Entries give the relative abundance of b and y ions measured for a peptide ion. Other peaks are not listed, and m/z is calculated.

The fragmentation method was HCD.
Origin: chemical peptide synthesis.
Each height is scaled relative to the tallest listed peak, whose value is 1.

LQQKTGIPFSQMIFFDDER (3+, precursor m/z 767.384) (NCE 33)
828.352 (1.000) y6
941.436 (0.640) y7
304.162 (0.430) y2
769.457 (0.370) b7
681.284 (0.350) y5
1072.477 (0.320) y8
242.150 (0.200) b2
419.188 (0.160) y3
534.215 (0.150) y4
1287.567 (0.130) y10
175.119 (0.110) y1
1200.535 (0.080) y9
370.208 (0.070) b3
614.838 (0.070) b11 2+
656.373 (0.060) b6
766.348 (0.060) y12 2+
1013.578 (0.060) b9
507.293 (0.050) b9 2+
1228.668 (0.050) b11
433.758 (0.040) b8 2+
680.358 (0.040) b12 2+
1100.610 (0.040) b10
1531.689 (0.030) y12
550.809 (0.020) b10 2+
599.351 (0.020) b5
1434.636 (0.020) y11
498.303 (0.010) b4

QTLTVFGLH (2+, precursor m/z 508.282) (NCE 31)
156.077 (1.000) y1
473.251 (0.620) y4
673.367 (0.300) y6
572.319 (0.290) y5
326.182 (0.280) y3
786.451 (0.180) y7
230.114 (0.120) b2
269.161 (0.120) y2
887.499 (0.040) y8
343.198 (0.020) b3
337.187 (0.010) y6 2+

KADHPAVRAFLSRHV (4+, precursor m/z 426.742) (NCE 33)
626.867 (1.000) y11 2+
418.247 (0.630) y11 3+
578.341 (0.600) y10 2+
542.822 (0.230) y9 2+
525.955 (0.170) y14 3+
452.225 (0.150) b4
463.934 (0.130) y12 3+
498.278 (0.100) y4
255.145 (0.090) y2
118.086 (0.070) y1
493.288 (0.070) y8 2+
226.616 (0.050) b4 2+
502.276 (0.050) y13 3+
611.362 (0.050) y5
315.166 (0.040) b3
695.397 (0.040) y12 2+
385.896 (0.020) y10 3+
829.468 (0.020) y7
200.139 (0.010) b2
411.246 (0.010) y3
529.627 (0.010) b14 3+
758.431 (0.010) y6

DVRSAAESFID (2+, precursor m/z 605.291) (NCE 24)
963.453 (1.000) b9
247.129 (0.350) y2
816.385 (0.250) b8
482.230 (0.180) b9 2+
538.772 (0.120) b10 2+
408.696 (0.110) b8 2+
729.353 (0.110) b7
600.310 (0.040) b6
134.045 (0.020) y1
394.197 (0.020) y3
481.229 (0.020) y4
529.273 (0.020) b5
1076.537 (0.020) b10
371.204 (0.010) b3

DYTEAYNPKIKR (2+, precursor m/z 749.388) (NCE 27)
610.343 (1.000) y10 2+
641.446 (0.760) y5
918.552 (0.670) y7
755.489 (0.640) y6
691.875 (0.550) y11 2+
989.589 (0.520) y8
279.098 (0.390) b2
175.119 (0.340) y1
495.298 (0.300) y8 2+
1118.632 (0.300) y9
559.819 (0.290) y9 2+
380.145 (0.280) b3
580.225 (0.270) b5
303.214 (0.230) y2
1219.679 (0.190) y10
509.188 (0.160) b4
416.298 (0.130) y3
743.288 (0.100) b6
1195.563 (0.100) b10
1323.658 (0.080) b11
459.780 (0.070) y7 2+
857.331 (0.060) b7
378.248 (0.040) y6 2+
544.393 (0.030) y4

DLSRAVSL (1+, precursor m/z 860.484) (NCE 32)
745.457 (1.000) y7
472.251 (0.280) b4
632.373 (0.180) y6
729.389 (0.140) b7
642.357 (0.120) b6
229.118 (0.110) b2
316.150 (0.050) b3
543.289 (0.050) b5
219.134 (0.030) y2
545.341 (0.030) y5

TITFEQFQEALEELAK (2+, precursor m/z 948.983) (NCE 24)
1177.610 (1.000) y10
215.139 (0.700) b2
1030.542 (0.660) y9
1305.668 (0.600) y11
773.440 (0.510) y7
460.277 (0.440) y4
316.187 (0.390) b3
331.234 (0.390) y3
902.483 (0.340) y8
1682.827 (0.280) y14
841.917 (0.260) y14 2+
592.298 (0.250) b5
1434.711 (0.250) y12
589.319 (0.240) y5
720.356 (0.220) b6
1581.780 (0.220) y13
147.113 (0.190) y1
702.403 (0.180) y6

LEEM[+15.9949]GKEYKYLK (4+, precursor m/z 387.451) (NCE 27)
357.713 (1.000) y5 2+
514.792 (0.931) y8 2+
423.260 (0.759) y3
147.113 (0.689) y1
588.310 (0.552) y9 2+
478.571 (0.310) y11 3+
243.134 (0.276) b2
260.197 (0.276) y2
551.355 (0.276) y4
392.542 (0.207) y9 3+
435.557 (0.207) y10 3+
644.300 (0.207) b10 2+
843.461 (0.172) y6
714.419 (0.138) y5
467.564 (0.103) b11 3+
486.282 (0.103) y7 2+
652.831 (0.103) y10 2+
276.181 (0.069) y4 2+
422.234 (0.069) y6 2+
212.134 (0.034) y3 2+